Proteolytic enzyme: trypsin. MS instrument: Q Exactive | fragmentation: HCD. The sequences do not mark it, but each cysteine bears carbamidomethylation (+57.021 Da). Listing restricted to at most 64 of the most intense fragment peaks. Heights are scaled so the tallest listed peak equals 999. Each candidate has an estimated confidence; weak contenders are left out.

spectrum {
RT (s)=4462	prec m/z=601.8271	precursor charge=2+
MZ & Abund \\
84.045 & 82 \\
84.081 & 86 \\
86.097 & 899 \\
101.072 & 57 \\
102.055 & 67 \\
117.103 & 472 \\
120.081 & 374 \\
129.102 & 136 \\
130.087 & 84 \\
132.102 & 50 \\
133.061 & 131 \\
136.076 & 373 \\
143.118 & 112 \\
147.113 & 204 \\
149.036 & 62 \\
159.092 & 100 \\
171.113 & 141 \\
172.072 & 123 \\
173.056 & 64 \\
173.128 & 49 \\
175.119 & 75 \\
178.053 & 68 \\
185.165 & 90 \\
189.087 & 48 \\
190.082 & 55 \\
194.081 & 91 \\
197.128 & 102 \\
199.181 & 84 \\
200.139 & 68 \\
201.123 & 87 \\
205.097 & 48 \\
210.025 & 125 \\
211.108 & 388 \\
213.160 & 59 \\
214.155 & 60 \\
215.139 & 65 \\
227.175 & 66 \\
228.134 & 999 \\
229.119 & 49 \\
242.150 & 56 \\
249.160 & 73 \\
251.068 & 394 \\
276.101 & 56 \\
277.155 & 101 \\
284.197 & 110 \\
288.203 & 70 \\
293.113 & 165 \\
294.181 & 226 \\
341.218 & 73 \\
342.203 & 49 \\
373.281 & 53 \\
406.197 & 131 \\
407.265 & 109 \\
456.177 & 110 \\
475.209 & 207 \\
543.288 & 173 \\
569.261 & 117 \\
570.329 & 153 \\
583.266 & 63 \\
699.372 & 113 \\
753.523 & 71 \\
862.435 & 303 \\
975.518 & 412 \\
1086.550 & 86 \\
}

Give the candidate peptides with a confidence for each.
* VQIYEYLFK	confident

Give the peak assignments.
y1 = 147.11; y2 = 294.18; y3 = 407.27; y4 = 570.33; y5 = 699.37; y6 = 862.44; y7 = 975.52; b2 = 228.13; b3 = 341.22; y1-H2O = 129.10; y1-NH3 = 130.09; y2-NH3 = 277.16; y8-NH3 = 1086.55; y8-H2O++ = 543.29; b2-NH3 = 211.11; a2 = 200.14; int. QI-CO = 214.16; int. QI = 242.15; int. YE = 293.11; int. IYE = 406.20; int. YEY = 456.18; int. IYEY = 569.26; E-H2O immonium = 84.05; K-NH3 immonium = 84.08; L/I immonium = 86.10; Q immonium = 101.07; E immonium = 102.06; F immonium = 120.08; Y immonium = 136.08

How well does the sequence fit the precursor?
The calculated value is m/z 601.8264, and the resulting error is +1.1 ppm.